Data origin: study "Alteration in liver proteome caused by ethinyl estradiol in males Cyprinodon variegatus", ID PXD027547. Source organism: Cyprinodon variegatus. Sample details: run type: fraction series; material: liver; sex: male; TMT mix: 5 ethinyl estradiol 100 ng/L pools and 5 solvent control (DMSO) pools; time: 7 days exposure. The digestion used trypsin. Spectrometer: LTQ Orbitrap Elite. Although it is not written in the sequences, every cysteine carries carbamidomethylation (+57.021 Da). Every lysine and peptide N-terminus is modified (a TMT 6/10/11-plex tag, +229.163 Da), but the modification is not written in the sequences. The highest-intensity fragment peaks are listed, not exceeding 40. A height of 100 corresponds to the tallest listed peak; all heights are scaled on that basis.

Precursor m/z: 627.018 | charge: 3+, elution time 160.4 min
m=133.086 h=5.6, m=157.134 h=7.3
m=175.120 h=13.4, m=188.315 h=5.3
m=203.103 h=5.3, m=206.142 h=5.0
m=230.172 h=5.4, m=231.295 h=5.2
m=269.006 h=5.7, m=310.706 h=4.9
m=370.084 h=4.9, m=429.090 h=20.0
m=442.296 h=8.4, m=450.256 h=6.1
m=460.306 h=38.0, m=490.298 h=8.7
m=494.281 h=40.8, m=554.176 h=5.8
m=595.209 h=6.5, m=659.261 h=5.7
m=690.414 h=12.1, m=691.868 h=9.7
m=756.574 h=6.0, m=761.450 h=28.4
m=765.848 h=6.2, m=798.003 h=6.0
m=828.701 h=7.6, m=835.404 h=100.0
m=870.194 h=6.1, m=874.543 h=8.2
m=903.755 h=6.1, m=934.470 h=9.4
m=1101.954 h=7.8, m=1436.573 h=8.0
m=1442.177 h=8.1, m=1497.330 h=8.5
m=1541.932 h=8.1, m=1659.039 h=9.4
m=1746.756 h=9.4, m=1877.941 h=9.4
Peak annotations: 175.120 -> y1 | 203.103 -> internal TT | 230.172 -> whole tag | 490.298 -> y4 | 494.281 -> b2 | 690.414 -> y6 | 761.450 -> y7 | 835.404 -> b5 | 874.543 -> y8 | 934.470 -> b6
Peptide candidates:
1. YTPEDVAIATVTTLR - 99%
Share of listed intensity explained: 48%; Bonds covered: 8 of 14; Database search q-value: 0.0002; Residues the ladder does not order: Y1-T2, P3-D5, T10-V11, T12-L14